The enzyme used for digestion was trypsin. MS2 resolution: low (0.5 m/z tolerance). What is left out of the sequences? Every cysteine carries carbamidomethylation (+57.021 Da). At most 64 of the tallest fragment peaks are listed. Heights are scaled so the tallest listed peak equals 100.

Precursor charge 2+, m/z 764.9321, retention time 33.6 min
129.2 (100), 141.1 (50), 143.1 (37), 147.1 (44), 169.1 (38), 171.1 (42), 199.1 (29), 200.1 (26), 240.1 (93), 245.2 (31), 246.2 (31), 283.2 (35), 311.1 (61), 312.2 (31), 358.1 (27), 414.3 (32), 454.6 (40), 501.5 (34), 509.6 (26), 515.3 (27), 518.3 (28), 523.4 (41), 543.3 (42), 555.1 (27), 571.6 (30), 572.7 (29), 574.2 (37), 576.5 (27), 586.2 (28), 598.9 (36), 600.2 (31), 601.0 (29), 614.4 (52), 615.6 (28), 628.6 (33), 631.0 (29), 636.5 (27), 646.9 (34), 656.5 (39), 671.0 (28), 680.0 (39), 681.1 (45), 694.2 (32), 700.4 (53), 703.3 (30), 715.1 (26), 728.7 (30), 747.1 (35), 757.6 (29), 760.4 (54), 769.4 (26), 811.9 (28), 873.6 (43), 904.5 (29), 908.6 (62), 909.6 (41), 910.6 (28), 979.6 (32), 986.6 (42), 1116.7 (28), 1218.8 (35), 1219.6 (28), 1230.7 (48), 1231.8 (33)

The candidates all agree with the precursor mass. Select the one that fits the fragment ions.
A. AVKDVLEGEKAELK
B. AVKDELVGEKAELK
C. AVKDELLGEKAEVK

C
Matched b and y ions by option: 6 for A, 10 for B and 15 for C.

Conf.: 99%
Peak labels:
760.4 → y7
1230.7 → y11
147.1 → y1
873.6 → y8
986.6 → y9
543.3 → b5
171.1 → b2
680.0 → y12++
143.1 → a2
1231.8 → y11 isotope
414.3 → b4
703.3 → y6
671.0 → y12-H2O++
515.3 → a5
358.1 → y3-NH3
769.4 → b7